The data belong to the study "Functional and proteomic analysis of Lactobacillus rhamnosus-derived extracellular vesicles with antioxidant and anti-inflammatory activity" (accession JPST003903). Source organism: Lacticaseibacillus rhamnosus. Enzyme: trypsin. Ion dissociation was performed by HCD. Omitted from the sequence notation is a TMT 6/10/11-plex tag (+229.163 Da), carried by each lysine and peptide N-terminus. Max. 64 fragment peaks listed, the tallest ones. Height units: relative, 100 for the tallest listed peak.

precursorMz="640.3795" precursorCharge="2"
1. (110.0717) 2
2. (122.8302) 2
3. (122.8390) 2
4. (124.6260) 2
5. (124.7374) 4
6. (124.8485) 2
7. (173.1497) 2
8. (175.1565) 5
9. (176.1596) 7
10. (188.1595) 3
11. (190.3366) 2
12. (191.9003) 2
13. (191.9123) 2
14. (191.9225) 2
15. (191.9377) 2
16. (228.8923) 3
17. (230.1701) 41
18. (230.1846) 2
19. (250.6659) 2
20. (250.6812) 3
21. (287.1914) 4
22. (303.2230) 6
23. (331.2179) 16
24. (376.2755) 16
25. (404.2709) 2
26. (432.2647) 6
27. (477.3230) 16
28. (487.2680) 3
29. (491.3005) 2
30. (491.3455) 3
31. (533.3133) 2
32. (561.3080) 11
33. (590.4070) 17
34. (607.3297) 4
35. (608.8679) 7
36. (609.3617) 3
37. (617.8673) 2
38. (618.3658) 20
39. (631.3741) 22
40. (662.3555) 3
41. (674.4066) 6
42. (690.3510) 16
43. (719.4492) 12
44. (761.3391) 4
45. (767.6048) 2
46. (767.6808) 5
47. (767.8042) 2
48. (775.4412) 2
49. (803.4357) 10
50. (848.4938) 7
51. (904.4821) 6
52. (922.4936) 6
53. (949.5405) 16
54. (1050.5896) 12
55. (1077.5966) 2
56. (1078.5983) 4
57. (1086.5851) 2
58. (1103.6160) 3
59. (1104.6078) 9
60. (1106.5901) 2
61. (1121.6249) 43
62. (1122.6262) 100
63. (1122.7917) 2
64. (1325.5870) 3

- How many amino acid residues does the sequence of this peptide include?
  Residue count: 7.

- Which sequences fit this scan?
  #1 TTEELTK, 0.99

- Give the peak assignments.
  y1 (376.2755), y2 (477.3230), y3 (590.4070), y4 (719.4492), y5 (848.4938), y6 (949.5405), b1 (331.2179), b2 (432.2647), b3 (561.3080), b4 (690.3510), b5 (803.4357), b6 (904.4821), a1 (303.2230), a2 (404.2709), a3 (533.3133), a4 (662.3555), a5 (775.4412), prec-H2O^2+ (631.3741), tag ion (230.1701)

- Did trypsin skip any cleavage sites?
  The peptide contains none.

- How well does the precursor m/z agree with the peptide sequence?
  That is an error of +0.6 ppm, since the calculated m/z is 640.3791.

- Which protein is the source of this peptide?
  SIS domain-containing protein (agaS, A0AAP8IZZ0), residues 5 to 11 (shared; other genes: 1).

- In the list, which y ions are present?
  y1, y2, y3, y4, y5 and y6.